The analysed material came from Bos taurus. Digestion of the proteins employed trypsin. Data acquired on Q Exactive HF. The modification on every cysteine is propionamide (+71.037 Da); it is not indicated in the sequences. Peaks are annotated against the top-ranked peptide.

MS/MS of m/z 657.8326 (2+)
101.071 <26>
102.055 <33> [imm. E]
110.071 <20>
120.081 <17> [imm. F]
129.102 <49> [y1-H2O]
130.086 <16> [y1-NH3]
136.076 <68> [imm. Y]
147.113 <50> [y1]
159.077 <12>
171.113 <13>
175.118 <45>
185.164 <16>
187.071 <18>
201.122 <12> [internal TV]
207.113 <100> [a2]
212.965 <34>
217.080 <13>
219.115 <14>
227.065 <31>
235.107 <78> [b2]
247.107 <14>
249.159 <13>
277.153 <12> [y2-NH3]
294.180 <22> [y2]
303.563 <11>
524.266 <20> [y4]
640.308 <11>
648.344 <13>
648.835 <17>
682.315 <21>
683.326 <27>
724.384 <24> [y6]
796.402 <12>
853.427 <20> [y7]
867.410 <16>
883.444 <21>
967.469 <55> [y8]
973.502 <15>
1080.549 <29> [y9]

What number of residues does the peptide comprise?
11 amino acid residues.

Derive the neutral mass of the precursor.
The expression (m/z − 1.00728) × 2 evaluates to 1313.651 Da.

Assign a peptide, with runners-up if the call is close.
AYLNETVTEFK (0.99)

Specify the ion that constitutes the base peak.
It is a2 at m/z 207.113: the first 2 residues (AY), charge 1+, minus CO.